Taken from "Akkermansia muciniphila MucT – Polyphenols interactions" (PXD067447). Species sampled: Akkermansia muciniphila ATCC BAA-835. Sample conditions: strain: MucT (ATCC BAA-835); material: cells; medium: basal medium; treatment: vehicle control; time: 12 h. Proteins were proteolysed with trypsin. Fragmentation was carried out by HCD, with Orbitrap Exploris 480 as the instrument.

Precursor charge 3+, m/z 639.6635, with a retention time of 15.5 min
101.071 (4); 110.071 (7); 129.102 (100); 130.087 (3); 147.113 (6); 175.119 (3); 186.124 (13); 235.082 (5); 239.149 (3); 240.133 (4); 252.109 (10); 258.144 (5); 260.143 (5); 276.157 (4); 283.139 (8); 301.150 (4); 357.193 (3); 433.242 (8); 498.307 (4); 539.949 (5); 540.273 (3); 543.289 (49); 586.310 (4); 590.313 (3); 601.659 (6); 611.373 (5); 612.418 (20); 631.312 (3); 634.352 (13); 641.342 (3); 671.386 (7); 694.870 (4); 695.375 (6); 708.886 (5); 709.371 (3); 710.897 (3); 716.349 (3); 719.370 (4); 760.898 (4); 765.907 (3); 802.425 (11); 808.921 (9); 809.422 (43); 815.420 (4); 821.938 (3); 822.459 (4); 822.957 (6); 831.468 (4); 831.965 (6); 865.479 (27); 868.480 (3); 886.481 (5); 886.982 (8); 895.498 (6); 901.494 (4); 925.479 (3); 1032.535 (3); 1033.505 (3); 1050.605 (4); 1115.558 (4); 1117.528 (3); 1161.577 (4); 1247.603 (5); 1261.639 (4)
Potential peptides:
1. DGKPMKVEMVMKPSPSR (99%)
Precursor error: +0.2 ppm; Matched intensity: 22%; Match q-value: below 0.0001; Protein: 2-alkenal reductase (Amuc_0669, B2UPX1); Protein's organism: Akkermansia muciniphila; Precursor neutral mass: 1915.969 Da; Residues whose order the peaks leave open: D1-K3, P4-M5, K6-V7, P13-S16
Peak assignments:
ion	m/z
y1	175.119
b3-H2O	283.139
b3	301.150
y5	543.289
y6	671.386
y12 2+	694.870
y12 2+ isotope	695.375
int. PMKVEM	716.349
y7	802.425
y14 2+	808.921
y8	901.494
y9	1032.535
b10	1115.558
y10	1161.577